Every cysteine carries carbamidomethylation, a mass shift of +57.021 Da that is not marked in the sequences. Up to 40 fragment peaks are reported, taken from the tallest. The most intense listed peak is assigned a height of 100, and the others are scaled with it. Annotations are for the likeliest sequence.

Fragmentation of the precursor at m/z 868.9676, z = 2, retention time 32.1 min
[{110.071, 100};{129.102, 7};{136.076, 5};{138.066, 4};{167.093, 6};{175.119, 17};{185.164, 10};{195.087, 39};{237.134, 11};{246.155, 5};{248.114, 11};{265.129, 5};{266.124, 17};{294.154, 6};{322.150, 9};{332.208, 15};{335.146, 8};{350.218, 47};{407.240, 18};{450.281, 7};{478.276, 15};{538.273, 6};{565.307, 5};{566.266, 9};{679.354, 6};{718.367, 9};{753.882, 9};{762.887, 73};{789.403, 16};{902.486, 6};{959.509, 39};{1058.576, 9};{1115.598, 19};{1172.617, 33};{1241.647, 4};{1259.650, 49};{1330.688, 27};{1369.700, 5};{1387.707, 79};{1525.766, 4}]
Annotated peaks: {"175.119": "y1", "246.155": "y2", "718.367": "y6", "789.403": "y7", "902.486": "y8", "959.509": "y9", "1058.576": "y10", "1115.598": "y11", "1172.617": "y12", "1259.650": "y13", "1330.688": "y14", "1387.707": "y15", "762.887": "y16++", "350.218": "b3", "407.240": "b4", "478.276": "b5", "565.307": "b6", "679.354": "b8", "1241.647": "y13-H2O", "1369.700": "y15-H2O", "753.882": "y16-H2O++", "332.208": "b3-H2O", "185.164": "a2", "450.281": "a5", "167.093": "int HG-CO", "195.087": "int HG", "237.134": "int VH", "266.124": "int HGA", "294.154": "int VHG", "110.071": "imm(H)"}
Best match: LVHGASGGVGLAACQIAR [confident]
Modified residues: only the fixed ones | Elemental formula: C73H125N25O22S | Calculated mass: 1735.9152 Da | Mass error: +3.2 ppm | Share of listed intensity explained: 91% | Cleavages seen: 13 of 17 | Protein: Quinone oxidoreductase (CRYZ, Q08257) | Taxon: Homo sapiens | Precursor neutral mass: 1735.921 Da

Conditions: The sample is from Homo sapiens. Fragmentation: HCD.